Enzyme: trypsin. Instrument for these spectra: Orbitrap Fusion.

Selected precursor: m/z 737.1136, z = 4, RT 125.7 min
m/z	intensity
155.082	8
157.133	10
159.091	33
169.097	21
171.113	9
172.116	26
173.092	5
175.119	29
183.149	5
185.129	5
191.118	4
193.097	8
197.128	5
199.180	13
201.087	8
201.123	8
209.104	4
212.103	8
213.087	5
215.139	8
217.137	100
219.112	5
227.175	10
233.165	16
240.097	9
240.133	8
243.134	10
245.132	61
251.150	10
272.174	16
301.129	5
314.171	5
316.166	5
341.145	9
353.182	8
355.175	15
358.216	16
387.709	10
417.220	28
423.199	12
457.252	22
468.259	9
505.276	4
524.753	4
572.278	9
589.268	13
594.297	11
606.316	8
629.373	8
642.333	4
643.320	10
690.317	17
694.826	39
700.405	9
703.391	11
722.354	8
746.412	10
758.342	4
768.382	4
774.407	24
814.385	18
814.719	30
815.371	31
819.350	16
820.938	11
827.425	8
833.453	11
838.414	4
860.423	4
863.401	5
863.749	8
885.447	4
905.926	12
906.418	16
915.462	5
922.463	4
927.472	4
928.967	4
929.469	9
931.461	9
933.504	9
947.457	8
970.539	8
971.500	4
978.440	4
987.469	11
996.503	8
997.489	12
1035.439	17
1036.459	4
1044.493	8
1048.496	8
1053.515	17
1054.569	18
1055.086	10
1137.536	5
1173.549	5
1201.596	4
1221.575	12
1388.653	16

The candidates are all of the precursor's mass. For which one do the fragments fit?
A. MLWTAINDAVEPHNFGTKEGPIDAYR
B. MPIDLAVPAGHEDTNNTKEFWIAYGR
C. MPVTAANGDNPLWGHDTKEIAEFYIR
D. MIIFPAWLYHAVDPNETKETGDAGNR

MIIFPAWLYHAVDPNETKETGDAGNR, choice D. Compare the matched b and y ions: 2 for A, 2 for B, 1 for C and 17 for D.

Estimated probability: 0.99
Fragment annotation: 159.091: imm W; 175.119: y1; 217.137: a2; 245.132: b2; 316.166: int. FPA; 341.145: int. PNE; 355.175: int. PAW; 358.216: b3; 417.220: y4; 423.199: int. HAVD; 468.259: int. PAWL; 505.276: b4; 524.753: y10 2+; 589.268: y6; 690.317: y7; 694.826: y13 2+; 768.382: int. PAWLYH; 814.385: y22 3+; 814.719: y22 3+ M+1; 819.350: y8; 863.401: y23 3+; 905.926: y17 2+; 947.457: y9; 978.440: y18-H2O 2+; 987.469: y18 2+; 1048.496: y10; 1388.653: y13